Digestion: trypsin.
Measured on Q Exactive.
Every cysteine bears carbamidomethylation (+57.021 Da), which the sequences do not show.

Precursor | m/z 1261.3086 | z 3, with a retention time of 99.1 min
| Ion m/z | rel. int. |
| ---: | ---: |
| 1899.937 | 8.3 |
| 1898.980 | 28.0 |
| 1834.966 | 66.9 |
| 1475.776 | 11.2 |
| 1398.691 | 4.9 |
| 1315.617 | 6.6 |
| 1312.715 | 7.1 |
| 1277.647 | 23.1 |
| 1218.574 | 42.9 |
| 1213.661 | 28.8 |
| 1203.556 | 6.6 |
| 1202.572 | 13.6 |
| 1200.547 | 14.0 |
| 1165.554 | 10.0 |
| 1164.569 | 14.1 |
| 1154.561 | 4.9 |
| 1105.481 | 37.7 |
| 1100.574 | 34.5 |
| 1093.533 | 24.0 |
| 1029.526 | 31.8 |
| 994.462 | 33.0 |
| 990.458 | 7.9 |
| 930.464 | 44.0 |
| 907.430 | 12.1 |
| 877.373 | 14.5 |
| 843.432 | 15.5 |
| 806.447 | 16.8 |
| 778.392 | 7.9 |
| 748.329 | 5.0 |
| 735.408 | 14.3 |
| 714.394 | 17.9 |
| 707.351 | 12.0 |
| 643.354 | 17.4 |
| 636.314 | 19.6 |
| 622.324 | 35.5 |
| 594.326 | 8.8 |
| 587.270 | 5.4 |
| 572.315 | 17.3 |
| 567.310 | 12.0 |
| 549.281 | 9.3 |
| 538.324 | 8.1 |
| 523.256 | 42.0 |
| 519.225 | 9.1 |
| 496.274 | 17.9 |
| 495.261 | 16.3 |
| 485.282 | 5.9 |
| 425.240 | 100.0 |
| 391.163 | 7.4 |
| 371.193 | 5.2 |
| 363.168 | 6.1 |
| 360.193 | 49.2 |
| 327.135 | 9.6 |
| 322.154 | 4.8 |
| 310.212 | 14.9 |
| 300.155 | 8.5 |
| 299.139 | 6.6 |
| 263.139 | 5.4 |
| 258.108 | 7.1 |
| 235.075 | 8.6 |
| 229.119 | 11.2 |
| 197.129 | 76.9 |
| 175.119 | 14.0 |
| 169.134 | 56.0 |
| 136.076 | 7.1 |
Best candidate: M[+15.9949]SGVQTQEIDLPVLDAAVPVYYVIAVSEAASNLM[+15.9949]R
Est. probability: 99%
Molecular formula: C166H269N41O55S2
Theoretical neutral mass: 3780.8954 Da
Precursor mass error: +2.3 ppm
Backbone bonds with an ion: 21 of 34
From protein: Glutamyl-tRNA(Gln) amidotransferase subunit A (gatA, A0A0B7GXQ5)
Position in protein: 296-330
Stretches of unproven order: M1-S2, G3-V4, T6-Q7, V13-V18, P19-V23, N32-L33
Marked peaks:
internal DLPV: 425.240
y17-64: 1834.966
internal PVY: 360.193
y9-64: 930.464
b11: 1218.574
internal PVYY: 523.256
b10: 1105.481
internal PVYYV: 622.324
y11-64: 1100.574
y9: 994.462
y10-64: 1029.526
y12-64: 1213.661
y17: 1898.980
y10: 1093.533
y12: 1277.647
y5: 636.314
internal PVLDA: 496.274
y7-64: 714.394
y6-64: 643.354
y5-64: 572.315
y8-64: 843.432
internal LPV: 310.212
b8: 877.373
internal PVYYVI: 735.408
y11: 1164.569
b11-18: 1200.547
y1: 175.119
y8: 907.430
y6: 707.351
internal PVLDAA: 567.310
y4: 549.281
b5: 519.225
b2: 235.075
internal LDA: 300.155
y7: 778.392
b9: 990.458
b4: 391.163
imm(Y): 136.076
y13-64: 1312.715
internal DAA: 258.108
b12: 1315.617
a4: 363.168
y4-64: 485.282
internal QEI: 371.193
b7: 748.329
y2: 322.154